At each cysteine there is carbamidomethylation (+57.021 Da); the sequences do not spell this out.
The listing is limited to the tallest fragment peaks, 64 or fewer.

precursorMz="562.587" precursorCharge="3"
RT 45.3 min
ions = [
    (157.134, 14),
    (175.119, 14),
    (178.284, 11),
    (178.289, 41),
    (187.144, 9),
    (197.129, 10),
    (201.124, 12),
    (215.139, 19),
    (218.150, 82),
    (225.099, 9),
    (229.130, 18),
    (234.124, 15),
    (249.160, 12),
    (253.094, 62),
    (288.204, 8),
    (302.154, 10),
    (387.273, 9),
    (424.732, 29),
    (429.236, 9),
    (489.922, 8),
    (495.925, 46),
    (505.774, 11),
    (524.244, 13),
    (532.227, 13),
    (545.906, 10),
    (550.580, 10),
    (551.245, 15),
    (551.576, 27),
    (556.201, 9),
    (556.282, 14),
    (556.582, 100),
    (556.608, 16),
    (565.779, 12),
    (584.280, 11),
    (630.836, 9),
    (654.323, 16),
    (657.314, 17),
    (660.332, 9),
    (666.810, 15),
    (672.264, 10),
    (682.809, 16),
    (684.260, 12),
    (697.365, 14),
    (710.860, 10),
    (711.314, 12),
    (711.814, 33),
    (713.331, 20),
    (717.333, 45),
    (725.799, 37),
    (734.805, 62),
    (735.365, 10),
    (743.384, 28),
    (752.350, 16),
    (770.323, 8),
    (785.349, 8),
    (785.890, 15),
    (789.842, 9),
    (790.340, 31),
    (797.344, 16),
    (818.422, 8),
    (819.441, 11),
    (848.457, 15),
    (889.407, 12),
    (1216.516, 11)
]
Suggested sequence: DHTSDQLHEE(me)FDAK - 0.55; alternatively DHTSDQLHEEFD(me)AK - 0.20; alternatively DHTSDQLHE(me)EFDAK - 0.10
Organism: Escherichia coli
Fragment ions (first sequence):
556.582,parent-18^3
218.150,y2
734.805,b12^2
253.094,b2
717.333,y12^2
725.799,b12-18^2
752.350,y6
797.344,b7
666.810,y11^2
532.227,b9^2
524.244,y13^3
684.260,b6
565.779,y9^2
889.407,y7
201.124,y2-17
556.201,b5
225.099,a2
770.323,b13^2

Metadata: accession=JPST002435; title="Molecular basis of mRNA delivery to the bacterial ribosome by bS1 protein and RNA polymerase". Biological source: Escherichia coli. Sample conditions: fraction: peptide SEC fraction 11. Protease used: trypsin. MS/MS on Orbitrap Fusion Lumos, fragmentation by HCD.